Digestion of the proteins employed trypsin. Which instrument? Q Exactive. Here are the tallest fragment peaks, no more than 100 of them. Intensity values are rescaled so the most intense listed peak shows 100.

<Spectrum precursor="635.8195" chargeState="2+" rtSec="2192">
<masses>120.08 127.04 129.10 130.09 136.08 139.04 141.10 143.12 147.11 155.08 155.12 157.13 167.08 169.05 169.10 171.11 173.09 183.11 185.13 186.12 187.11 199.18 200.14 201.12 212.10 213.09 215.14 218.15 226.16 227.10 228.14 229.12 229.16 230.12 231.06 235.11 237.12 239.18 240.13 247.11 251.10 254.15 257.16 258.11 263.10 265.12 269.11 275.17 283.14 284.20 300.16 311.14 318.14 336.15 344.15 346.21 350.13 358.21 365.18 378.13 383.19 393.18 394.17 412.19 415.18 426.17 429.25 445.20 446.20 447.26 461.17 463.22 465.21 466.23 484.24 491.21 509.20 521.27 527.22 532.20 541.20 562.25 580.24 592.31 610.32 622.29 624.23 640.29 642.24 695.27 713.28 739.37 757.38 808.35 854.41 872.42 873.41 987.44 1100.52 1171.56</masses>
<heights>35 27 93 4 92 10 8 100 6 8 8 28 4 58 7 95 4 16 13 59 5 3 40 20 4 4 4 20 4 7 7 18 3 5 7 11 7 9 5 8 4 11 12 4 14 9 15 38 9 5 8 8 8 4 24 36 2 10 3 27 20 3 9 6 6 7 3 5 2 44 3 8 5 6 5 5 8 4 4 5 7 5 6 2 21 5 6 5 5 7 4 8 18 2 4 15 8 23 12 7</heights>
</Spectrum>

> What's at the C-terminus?
The residue is alanine (A).

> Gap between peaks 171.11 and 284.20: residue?
The gap comes to 113.09. The residue that fits is leucine or isoleucine (L/I), residue mass 113.08.

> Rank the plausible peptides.
VALDDFYTAGKA (99%)

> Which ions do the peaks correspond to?
F immonium 120.08
Y immonium 136.08
a2 143.12
internal-TA-H2O 155.08
internal-AL-CO 157.13
b2 171.11
internal-TA 173.09
internal-AL 185.13
internal-GK 186.12
y2-H2O 200.14
y2-NH3 201.12
y2 218.15
internal-LD 229.12
internal-DD 231.06
internal-DF-CO 235.11
internal-YT-CO 237.12
internal-YT-H2O 247.11
y3-H2O 257.16
internal-DF 263.10
internal-YT 265.12
y3 275.17
internal-FY-CO 283.14
b3 284.20
internal-ALD 300.16
internal-FY 311.14
internal-YTA-H2O 318.14
internal-YTA 336.15
internal-LDD 344.15
y4 346.21
internal-TAGK 358.21
internal-DDF 378.13
internal-YTAG 393.18
internal-FYT-H2O 394.17
internal-FYT 412.19
internal-ALDD 415.18
internal-DFY 426.17
y5-H2O 429.25
y5 447.26
internal-DFYT 527.22
internal-DDFY 541.20
y6-H2O 592.31
y6 610.32
y7-H2O 739.37
y7 757.38
y8-H2O 854.41
y8 872.42
y9 987.44
y10 1100.52
y11 1171.56

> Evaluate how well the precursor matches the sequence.
We calculate m/z 635.8193, so the error is +0.3 ppm.

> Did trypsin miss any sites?
1, after K11.